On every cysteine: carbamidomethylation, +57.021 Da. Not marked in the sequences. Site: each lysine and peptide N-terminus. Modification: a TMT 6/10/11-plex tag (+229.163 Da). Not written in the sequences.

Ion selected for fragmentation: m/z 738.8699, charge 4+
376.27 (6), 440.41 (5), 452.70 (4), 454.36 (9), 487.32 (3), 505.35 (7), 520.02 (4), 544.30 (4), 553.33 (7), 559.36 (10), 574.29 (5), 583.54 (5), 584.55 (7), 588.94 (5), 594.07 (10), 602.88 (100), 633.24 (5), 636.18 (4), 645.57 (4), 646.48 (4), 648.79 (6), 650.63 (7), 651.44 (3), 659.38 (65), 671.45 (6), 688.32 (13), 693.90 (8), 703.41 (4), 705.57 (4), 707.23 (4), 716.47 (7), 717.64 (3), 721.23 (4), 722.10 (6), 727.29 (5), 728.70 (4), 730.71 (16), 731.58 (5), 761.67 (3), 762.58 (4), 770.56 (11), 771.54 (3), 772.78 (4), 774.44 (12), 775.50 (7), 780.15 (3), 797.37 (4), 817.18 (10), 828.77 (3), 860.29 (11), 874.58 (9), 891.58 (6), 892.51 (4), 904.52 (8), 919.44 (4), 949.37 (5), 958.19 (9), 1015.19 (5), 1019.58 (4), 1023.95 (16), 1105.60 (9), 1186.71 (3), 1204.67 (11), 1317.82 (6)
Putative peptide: DVINVHMEELSNHWQEEQEK
Certainty: confident, 99%
Error: +0.5 ppm
Explained intensity: 24%
Bonds covered: 11 of 19
Source protein: U11/U12 small nuclear ribonucleoprotein 48 kDa protein (SNRNP48, Q6IEG0)
Position in protein: 243-262
Organism: Homo sapiens
Measured neutral mass: 2951.450 Da
Residues the ladder does not order: D1-N4, E8-L10, S11-W14
Peak labels:
376.27 6 y1
440.41 5 unknown
452.70 4 unknown
454.36 9 b6^2
487.32 3 unknown
505.35 7 y2
520.02 4 unknown
544.30 4 unknown
553.33 7 unknown
559.36 10 unknown
574.29 5 unknown
583.54 5 unknown
584.55 7 unknown
588.94 5 unknown
594.07 10 unknown
602.88 100 unknown
633.24 5 unknown
636.18 4 unknown
645.57 4 unknown
646.48 4 unknown
648.79 6 unknown
650.63 7 unknown
651.44 3 unknown
659.38 65 unknown
671.45 6 b4
688.32 13 b15^3
693.90 8 unknown
703.41 4 unknown
705.57 4 b10^2
707.23 4 unknown
716.47 7 unknown
717.64 3 unknown
721.23 4 unknown
722.10 6 unknown
727.29 5 unknown
728.70 4 unknown
730.71 16 unknown
731.58 5 unknown
761.67 3 unknown
762.58 4 y4
770.56 11 b5
771.54 3 b5 isotope
772.78 4 unknown
774.44 12 b17^3
775.50 7 unknown
780.15 3 unknown
797.37 4 unknown
817.18 10 b18^3
828.77 3 unknown
860.29 11 unknown
874.58 9 b13^2 or y5-17
891.58 6 y5
892.51 4 y5 isotope
904.52 8 unknown
919.44 4 unknown
949.37 5 unknown
958.19 9 y13^2
1015.19 5 unknown
1019.58 4 y6
1023.95 16 y14^2
1105.60 9 unknown
1186.71 3 unknown
1204.67 11 unknown
1317.82 6 unknown

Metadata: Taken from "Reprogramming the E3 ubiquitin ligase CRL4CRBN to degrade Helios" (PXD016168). Material from Homo sapiens was analysed. Sample conditions: run type: fraction series; strain: Jurkat; material: cells; health: T-cell acute lymphoblastic leukemia cell line; time: 4 hours; tmt channels: vehicle (DMSO) x3, ALV1 1 µM, ALV2 1 µM; fraction: 19. Enzyme: trypsin. Recorded with CID fragmentation (instrument: Orbitrap Fusion Lumos). The fragment scans are low resolution (about ±0.5 m/z).